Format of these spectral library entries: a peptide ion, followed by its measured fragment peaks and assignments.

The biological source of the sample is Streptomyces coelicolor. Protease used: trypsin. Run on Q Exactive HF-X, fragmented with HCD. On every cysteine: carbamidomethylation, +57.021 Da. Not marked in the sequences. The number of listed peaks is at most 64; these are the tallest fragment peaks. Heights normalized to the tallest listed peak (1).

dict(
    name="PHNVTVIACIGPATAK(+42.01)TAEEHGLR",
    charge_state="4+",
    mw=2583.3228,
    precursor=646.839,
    Mz=[110.071,115.087,120.081,126.091,127.086,129.102,133.043,136.076,141.102,143.118,155.081,169.097,175.119,185.164,226.118,232.074,235.119,242.149,246.127,249.159,252.132,254.149,270.145,285.090,309.155,327.166,331.142,343.197,345.224,349.160,380.192,381.219,384.158,416.735,448.230,451.247,474.915,482.284,531.268,541.783,549.276,550.293,577.302,608.294,611.327,625.287,627.825,630.336,638.276,663.345,702.864,711.870,731.374,740.378,761.434,796.922,811.405,832.467,901.488,912.452,992.496,1082.558,1153.594,1254.644],
    RelativeIntensity=[0.17,0.09,0.12,0.46,0.26,0.12,0.61,0.25,0.13,0.09,0.28,0.19,0.31,0.11,0.19,0.20,0.21,0.09,0.25,0.09,0.09,0.14,0.14,0.12,0.11,0.09,0.10,0.09,0.24,0.13,0.11,0.14,0.09,0.15,0.23,0.11,0.20,0.26,0.25,0.17,0.19,0.11,0.15,0.15,0.22,0.61,0.37,0.41,0.33,0.16,0.18,0.65,0.18,1.00,0.35,0.14,0.43,0.35,0.19,0.79,0.27,0.42,0.31,0.19],
    ann=["immonium H","","","immonium K(ac)-NH3","int(GP-CO)","","immonium C(cam)","","int(PA-CO)","immonium K(ac)","int(GP)","int(PA)","y1+","","int(GPA)","int(AC)","b2+","int(AK(+42.01))","","","int(PAT-H2O)","","int(PAT)","","","int(GPAT)","int(CIG)","int(TAK(+42.01))","y3+","b3+","","b7++","","b8++","b4+","","y13+++","y4+","b5-H2O+","y9++","b5+","","y10++","","y5+","","y11++","b12++","","y12++","y13-H2O++","y13++","y14-H2O++","","b7+","y15++","y7+","b8+","","y8+","b9+","y9+","y10+","y11+"]
)
Chance of being right: 99%